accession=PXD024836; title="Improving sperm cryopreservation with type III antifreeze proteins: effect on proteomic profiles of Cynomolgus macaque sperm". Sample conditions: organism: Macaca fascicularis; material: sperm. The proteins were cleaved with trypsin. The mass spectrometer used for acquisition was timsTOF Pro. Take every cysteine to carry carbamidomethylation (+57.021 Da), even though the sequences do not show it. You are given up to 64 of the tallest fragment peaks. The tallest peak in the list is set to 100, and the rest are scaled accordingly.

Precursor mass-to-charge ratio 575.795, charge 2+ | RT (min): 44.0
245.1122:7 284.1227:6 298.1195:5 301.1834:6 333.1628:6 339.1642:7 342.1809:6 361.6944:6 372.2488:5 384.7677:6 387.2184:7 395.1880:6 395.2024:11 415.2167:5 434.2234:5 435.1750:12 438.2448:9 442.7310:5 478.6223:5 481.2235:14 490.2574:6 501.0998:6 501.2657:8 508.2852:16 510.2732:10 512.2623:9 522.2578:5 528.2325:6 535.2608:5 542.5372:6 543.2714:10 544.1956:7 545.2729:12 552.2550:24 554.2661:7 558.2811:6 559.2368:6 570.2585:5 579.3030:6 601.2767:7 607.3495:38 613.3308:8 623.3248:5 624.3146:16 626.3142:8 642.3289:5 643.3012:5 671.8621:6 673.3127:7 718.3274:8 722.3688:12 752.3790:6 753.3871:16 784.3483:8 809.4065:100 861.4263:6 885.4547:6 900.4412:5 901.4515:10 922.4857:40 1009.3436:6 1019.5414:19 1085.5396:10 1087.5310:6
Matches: {"MPLSDVLYGR": "firm"}
Modified residues: none | Calculated monoisotopic mass: 1149.5852 Da | Intensity explained: 44% | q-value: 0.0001 | Residues whose order the peaks leave open: Y8-R10
Labelled peaks: 342.18 b3, 361.69 y6^2+, 395.20 y3, 415.22 int LSDV, 501.27 y9-18^2+, 508.29 y4, 510.27 y9^2+, 512.26 int PLSDV, 607.35 y5, 643.30 b6, 722.37 y6, 809.41 y7, 901.45 b8-18, 922.49 y8, 1019.54 y9